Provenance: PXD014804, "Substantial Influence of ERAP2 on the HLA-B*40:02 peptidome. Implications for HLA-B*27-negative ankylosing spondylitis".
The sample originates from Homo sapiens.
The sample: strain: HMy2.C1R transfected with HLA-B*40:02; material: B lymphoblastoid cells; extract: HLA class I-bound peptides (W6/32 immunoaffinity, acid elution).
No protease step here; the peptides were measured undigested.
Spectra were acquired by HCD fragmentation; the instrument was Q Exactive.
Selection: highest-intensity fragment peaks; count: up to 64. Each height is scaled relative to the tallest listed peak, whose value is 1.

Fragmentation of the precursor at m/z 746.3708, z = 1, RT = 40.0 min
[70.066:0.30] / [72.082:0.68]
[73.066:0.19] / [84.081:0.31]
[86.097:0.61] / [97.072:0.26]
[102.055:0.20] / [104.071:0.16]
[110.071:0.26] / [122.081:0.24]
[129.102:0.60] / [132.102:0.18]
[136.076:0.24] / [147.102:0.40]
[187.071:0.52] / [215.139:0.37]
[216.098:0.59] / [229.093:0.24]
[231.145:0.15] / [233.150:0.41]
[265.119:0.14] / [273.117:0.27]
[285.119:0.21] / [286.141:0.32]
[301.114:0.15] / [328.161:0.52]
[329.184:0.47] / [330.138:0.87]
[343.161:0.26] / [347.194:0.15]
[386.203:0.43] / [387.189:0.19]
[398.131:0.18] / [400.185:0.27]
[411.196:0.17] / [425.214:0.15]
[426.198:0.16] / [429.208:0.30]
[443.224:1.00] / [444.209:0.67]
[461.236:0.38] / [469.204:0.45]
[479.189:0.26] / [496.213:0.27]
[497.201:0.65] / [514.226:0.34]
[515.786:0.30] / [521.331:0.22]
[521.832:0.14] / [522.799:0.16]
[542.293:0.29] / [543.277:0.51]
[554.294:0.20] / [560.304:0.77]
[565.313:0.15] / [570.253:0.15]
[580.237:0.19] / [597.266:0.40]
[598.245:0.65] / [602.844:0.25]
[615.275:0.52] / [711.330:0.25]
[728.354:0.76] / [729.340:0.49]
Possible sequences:
* GEVGGNTL (firm)
Elemental formula: C30H51N9O13 | Share of listed intensity explained: 64% | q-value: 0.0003 | Taxon: Homo sapiens | Precursor neutral mass: 745.364 Da | Residues whose order the peaks leave open: G1-E2
Peak annotations: 72.082 is immonium V, 86.097 is immonium L/I, 102.055 is immonium E, 132.102 is y1, 187.071 is b2, 215.139 is y2-H2O, 216.098 is internal NT, 229.093 is internal GGN, 233.150 is y2, 273.117 is internal GNT, 286.141 is b3, 328.161 is internal VGGN, 329.184 is y3-H2O, 343.161 is b4, 347.194 is y3, 386.203 is y4-H2O, 387.189 is y4-NH3, 400.185 is b5, 443.224 is y5-H2O, 444.209 is y5-NH3, 461.236 is y5, 496.213 is b6-H2O, 497.201 is b6-NH3, 514.226 is b6, 542.293 is y6-H2O, 543.277 is y6-NH3, 560.304 is y6, 597.266 is b7-H2O, 598.245 is b7-NH3, 615.275 is b7, 728.354 is prec-H2O, 729.340 is prec-NH3